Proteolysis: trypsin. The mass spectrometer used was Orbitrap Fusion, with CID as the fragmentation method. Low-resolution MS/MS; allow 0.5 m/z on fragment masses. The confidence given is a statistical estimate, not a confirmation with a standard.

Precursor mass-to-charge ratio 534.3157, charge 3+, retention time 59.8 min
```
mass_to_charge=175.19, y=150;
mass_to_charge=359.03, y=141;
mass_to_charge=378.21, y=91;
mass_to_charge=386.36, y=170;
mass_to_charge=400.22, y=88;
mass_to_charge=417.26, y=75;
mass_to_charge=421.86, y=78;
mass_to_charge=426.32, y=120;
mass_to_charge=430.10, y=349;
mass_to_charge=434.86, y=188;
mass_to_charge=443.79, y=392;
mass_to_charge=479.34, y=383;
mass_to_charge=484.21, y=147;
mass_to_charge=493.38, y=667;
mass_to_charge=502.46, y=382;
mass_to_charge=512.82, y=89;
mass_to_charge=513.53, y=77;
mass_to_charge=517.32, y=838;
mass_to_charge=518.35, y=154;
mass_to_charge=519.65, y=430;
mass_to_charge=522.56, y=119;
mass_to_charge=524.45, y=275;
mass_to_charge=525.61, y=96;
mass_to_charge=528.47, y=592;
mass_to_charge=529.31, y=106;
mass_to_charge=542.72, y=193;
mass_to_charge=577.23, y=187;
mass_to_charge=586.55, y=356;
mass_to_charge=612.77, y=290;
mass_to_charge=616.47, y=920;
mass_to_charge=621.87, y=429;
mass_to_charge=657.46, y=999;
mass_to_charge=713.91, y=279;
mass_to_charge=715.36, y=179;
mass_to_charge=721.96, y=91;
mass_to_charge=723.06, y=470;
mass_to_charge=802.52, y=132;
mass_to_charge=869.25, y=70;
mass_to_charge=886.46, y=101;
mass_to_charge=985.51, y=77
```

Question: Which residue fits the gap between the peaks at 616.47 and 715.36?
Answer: For a gap of 98.89, the match is valine (V), with residue mass 99.07.

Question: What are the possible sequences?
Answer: [TMT6plex]-RPAGSTSVVSAALR
Match probability: 0.99
Lower-ranked matches: n/a

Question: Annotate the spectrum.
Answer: 175.19 y1+ | 386.36 b1+ | 400.22 b6++ | 430.10 y4+ | 434.86 b7-H2O++ | 443.79 b7++ | 484.21 b8-H2O++ | 493.38 b8++ | 517.32 y5+ | 518.35 y5+ M+1 | 524.45 y11++ | 528.47 parent-H2O+++ | 542.72 b9++ | 586.55 b10++ | 612.77 b11-H2O++ | 616.47 y6+ | 621.87 b11++ | 657.46 b12++ | 713.91 b13++ | 715.36 y7+ | 802.52 y8+ | 886.46 b7+ | 985.51 b8+

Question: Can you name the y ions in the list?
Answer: y1, y4, y5, y6, y7, y8 and y11.